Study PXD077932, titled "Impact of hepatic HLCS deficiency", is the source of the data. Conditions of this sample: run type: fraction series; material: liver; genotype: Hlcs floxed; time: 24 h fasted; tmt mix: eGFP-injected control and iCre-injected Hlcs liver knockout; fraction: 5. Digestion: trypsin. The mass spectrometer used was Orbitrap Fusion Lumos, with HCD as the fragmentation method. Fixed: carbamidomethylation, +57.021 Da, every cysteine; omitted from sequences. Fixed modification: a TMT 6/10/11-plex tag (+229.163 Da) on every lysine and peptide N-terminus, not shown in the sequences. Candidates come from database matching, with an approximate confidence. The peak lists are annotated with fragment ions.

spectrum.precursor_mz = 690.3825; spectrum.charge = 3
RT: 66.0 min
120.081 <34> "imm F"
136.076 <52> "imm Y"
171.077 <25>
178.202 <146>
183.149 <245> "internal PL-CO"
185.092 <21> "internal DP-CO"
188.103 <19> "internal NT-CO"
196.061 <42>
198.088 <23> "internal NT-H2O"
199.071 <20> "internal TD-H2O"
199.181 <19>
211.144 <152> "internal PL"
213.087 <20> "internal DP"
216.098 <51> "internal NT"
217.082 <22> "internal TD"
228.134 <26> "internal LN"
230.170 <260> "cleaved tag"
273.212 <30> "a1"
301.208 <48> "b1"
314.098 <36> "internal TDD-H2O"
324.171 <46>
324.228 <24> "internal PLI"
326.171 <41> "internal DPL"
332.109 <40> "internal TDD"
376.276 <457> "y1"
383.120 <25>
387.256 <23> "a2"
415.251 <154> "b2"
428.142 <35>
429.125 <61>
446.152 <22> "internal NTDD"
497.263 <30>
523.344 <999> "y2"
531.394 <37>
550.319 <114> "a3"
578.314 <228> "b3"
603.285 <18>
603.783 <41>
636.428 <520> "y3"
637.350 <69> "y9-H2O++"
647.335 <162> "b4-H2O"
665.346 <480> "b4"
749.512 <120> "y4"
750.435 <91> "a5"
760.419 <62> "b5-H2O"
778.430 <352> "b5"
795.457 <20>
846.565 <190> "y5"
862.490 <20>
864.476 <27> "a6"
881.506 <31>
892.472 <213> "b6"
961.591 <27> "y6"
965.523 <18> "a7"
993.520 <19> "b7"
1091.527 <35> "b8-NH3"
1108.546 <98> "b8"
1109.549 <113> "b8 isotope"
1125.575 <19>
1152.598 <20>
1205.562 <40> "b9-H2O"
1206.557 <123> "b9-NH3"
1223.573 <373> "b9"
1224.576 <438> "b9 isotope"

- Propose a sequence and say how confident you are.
  ANYSLNTDDPLIFK
Assignment confidence: 0.99